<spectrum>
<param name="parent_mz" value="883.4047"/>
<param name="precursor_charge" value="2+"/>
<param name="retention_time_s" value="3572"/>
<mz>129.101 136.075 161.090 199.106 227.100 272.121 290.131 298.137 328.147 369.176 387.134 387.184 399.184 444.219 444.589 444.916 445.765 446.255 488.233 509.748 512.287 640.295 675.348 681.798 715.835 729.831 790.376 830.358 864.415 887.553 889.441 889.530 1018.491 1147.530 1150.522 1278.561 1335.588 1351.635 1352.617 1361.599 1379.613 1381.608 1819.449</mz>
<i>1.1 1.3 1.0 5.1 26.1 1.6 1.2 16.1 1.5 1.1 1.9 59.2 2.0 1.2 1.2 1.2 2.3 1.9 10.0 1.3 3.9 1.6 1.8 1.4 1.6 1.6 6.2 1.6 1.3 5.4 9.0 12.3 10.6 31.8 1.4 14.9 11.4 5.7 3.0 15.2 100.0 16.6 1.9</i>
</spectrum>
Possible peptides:
* RNIQYDVEEMTPEAA (secure)
Modified residues: none; Calculated mass: 1764.7989 Da; Share of listed intensity explained: 82%; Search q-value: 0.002; Protein: FMRFamide-like neuropeptides 24 (flp-24, O17058); Observed mass: 1764.795 Da
Peak assignments: 1379.613 b11, 387.184 y4, 1147.530 b9, 227.100 internal-PE, 298.137 internal-PEA, 1361.599 b11-H2O, 1278.561 b10, 1018.491 b8, 488.233 y5, 889.441 b7, 790.376 b6, 199.106 internal-TP, 512.287 b4, 399.184 internal-TPEA, 675.348 b5, 830.358 b14-NH3²⁺, 272.121 y3-H2O, 729.831 b12-H2O²⁺, 328.147 internal-TPE, 681.798 b11-NH3²⁺, 136.075 Imm-Y, 509.748 b8²⁺, 290.131 y3, 369.176 y4-H2O, 161.090 y2

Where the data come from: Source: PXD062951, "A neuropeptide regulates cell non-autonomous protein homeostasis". organism=Caenorhabditis elegans. Sample details: material: whole worms (adult hermaphrodites); time: day 2 of adulthood; medium: liquid culture with E. coli OP50; extract: methanol/water/acetic acid peptide extract, delipidated, size-excluded, C18 desalted. Digestion enzyme: none used. Instrument: Q Exactive.